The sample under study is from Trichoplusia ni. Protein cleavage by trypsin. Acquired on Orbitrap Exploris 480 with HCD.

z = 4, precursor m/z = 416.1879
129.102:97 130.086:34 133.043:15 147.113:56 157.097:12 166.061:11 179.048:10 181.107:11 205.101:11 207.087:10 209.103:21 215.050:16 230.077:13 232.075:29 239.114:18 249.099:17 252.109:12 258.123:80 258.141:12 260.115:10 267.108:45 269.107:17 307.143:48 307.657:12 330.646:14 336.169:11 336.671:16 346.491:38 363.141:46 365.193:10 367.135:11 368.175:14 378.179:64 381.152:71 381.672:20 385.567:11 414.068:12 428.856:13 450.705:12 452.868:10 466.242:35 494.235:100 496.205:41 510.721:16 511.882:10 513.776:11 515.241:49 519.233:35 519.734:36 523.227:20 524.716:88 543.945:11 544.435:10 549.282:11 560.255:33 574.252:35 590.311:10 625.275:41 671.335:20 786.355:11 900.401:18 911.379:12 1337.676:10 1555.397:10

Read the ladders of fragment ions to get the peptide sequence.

With m/z 416.1879 and charge 4+, the precursor has a neutral mass of 1660.722 Da.

y ladder, starting at 19.018 for water plus a proton, read from the C-terminus:
y1 147.113: +128.095 = K
y2 307.143: +160.030 = C(+57.02)
y3 378.179: +71.036 = A
y4 515.241: +137.062 = H
y(n) 671.335: +156.094 = a gap that fits R, or G + V (order open)
y(n) 786.355: +115.020 = D
y(n) 900.401: +114.046 = N
From the last y ion up to MH+: 761.33 = a gap, not read here

b-ion ladder, read starting at the N-terminus, from a single proton (1.007):
b2 267.108: +266.101 = a gap that fits E + H (order open)
b3 381.152: +114.044 = N
b4 494.235: +113.083 = L/I
b5 625.275: +131.040 = M

Given the precursor mass, the b ion at 625.275 and the y ion at 900.401 break bonds that are 137.06 apart: H

So far the sequence reads <gap 266.101>NLMHND<gap 156.094>HAC[Carbamidomethyl]K, with masses in place of the unread parts. Read L as L or I.

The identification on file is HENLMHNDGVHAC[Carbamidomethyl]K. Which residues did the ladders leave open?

HE weighs 266.102, for the gap of 266.101.
GV weighs 156.090, for the gap of 156.094.
Calculated mass 1660.720 Da; observed 1660.722 Da.

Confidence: very strong, 99%
Peak annotations: 494.24 -> b4, 129.10 -> y1-H2O, 524.72 -> b9^2, 258.12 -> y4^2, 381.15 -> b3, 378.18 -> y3, 147.11 -> y1, 515.24 -> y4, 307.14 -> y2, 363.14 -> b3-H2O, 267.11 -> b2, 625.28 -> b5, 496.21 -> b8^2, 346.49 -> y9^3, 519.73 -> y9^2+i, 519.23 -> y9^2, 466.24 -> a4, 574.25 -> b10^2, 130.09 -> y1-NH3, 232.08 -> internal AC[Carbamidomethyl], 209.10 -> internal HA, 671.34 -> y6, 381.67 -> b6^2, 239.11 -> a2, 900.40 -> y8, 269.11 -> internal MH, 249.10 -> b2-H2O, 510.72 -> y9-NH3^2, 133.04 -> C(cam) immonium, 428.86 -> b11^3, 230.08 -> internal ND, 252.11 -> internal HN, 450.71 -> y8^2, 307.66 -> y5^2, 157.10 -> internal GV, 786.36 -> y7, 367.14 -> internal HND, 181.11 -> internal HA-CO, 336.17 -> y6^2, 365.19 -> internal GVHA